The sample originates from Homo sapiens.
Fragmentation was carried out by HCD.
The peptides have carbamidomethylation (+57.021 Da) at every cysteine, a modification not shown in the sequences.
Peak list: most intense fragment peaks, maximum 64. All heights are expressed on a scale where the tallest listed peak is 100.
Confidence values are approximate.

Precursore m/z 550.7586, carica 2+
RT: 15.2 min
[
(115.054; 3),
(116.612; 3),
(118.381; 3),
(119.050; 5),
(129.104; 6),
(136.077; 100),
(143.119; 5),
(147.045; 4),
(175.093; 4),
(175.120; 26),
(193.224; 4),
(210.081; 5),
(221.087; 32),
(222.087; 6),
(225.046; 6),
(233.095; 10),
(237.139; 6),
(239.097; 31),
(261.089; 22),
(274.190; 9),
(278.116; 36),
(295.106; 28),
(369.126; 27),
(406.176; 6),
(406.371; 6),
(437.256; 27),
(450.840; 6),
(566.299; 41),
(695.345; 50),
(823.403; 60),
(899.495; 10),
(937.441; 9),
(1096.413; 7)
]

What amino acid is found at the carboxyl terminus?
Arginine [R].

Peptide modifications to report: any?
No, there is none to report.

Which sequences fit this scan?
1) YNQEEYVR | 0.99

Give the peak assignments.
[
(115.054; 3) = ?,
(116.612; 3) = ?,
(118.381; 3) = ?,
(119.050; 5) = ?,
(129.104; 6) = ?,
(136.077; 100) = imm Y,
(143.119; 5) = ?,
(147.045; 4) = ?,
(175.093; 4) = ?,
(175.120; 26) = y_1,
(193.224; 4) = ?,
(210.081; 5) = ?,
(221.087; 32) = ?,
(222.087; 6) = ?,
(225.046; 6) = ?,
(233.095; 10) = ?,
(237.139; 6) = ?,
(239.097; 31) = ?,
(261.089; 22) = b_2-NH3,
(274.190; 9) = y_2,
(278.116; 36) = b_2,
(295.106; 28) = ?,
(369.126; 27) = ?,
(406.176; 6) = b_3,
(406.371; 6) = ?,
(437.256; 27) = y_3,
(450.840; 6) = ?,
(566.299; 41) = y_4,
(695.345; 50) = y_5,
(823.403; 60) = y_6,
(899.495; 10) = ?,
(937.441; 9) = y_7,
(1096.413; 7) = ?
]

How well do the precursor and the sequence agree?
Referenced to the computed m/z of 550.7540, the error is +8.4 ppm.

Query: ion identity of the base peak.
Ion: imm Y. m/z: 136.077. Corresponds to the immonium ion of tyrosine.

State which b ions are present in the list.
b2 and b3.

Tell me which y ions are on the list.
y1, y2, y3, y4, y5, y6 and y7.